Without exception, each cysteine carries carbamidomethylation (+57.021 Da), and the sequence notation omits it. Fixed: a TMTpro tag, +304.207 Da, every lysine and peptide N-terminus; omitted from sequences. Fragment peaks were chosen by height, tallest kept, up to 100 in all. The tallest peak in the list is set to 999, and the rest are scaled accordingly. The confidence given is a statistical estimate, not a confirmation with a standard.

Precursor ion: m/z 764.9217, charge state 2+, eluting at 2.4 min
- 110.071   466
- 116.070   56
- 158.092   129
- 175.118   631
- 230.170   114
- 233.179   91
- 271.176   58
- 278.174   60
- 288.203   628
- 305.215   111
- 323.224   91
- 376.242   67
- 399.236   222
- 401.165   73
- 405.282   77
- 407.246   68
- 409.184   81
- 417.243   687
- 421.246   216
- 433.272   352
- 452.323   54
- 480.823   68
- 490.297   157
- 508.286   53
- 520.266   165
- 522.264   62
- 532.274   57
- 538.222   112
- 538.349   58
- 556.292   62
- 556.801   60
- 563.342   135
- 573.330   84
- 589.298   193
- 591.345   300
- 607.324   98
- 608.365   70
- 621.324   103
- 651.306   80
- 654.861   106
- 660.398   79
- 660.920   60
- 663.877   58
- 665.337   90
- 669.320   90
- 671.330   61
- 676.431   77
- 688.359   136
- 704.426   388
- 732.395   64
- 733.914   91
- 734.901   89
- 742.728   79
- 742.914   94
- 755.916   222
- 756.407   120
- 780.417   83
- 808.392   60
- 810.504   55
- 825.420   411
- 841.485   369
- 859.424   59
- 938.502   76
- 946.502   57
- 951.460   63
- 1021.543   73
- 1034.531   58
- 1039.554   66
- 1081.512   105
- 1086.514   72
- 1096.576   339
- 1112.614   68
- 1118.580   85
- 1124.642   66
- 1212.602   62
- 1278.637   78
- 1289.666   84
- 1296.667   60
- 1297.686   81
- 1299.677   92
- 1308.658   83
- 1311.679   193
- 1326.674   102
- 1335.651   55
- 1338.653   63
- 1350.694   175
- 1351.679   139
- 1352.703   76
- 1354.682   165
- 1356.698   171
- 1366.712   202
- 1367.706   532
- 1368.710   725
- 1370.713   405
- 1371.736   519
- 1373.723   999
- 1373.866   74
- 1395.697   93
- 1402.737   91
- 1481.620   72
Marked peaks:
175.118 → y1
288.203 → y2
417.243 → y3
532.274 → y4
589.298 → y5
688.359 → y6
825.420 → y7
938.502 → y8
1039.554 → y9
1096.576 → y10
433.272 → b1
490.297 → b2
591.345 → b3
704.426 → b4
841.485 → b5
421.246 → b5^2
1112.614 → b8
556.801 → b8^2
621.324 → b9^2
158.092 → y1-NH3
271.176 → y2-NH3
399.236 → y3-H2O
671.330 → y6-NH3
808.392 → y7-NH3
1021.543 → y9-H2O
573.330 → b3-H2O
405.282 → a1
563.342 → a3
676.431 → a4
755.916 → p-H2O^2
756.407 → p-NH3^2
401.165 → internal VGDE
409.184 → internal HVGD
110.071 → imm H
305.215 → tag ion
Proposed peptide: QGTLHVGDEIR - 0.99
Modified residues: only the fixed ones
Calculated mass: 1527.8330 Da
Precursor error: -2.7 ppm
Explained intensity: 46%
Protein's organism: Homo sapiens
Measured neutral mass: 1527.829 Da

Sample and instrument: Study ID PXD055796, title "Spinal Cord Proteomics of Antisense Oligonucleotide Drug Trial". The sample comes from Homo sapiens. The sample: run type: fraction series; material: spinal cord tissue; extract: high-pH reversed-phase peptide fraction; fraction: 54. The protein sample was treated with trypsin for digestion. Setup: Orbitrap Astral, HCD.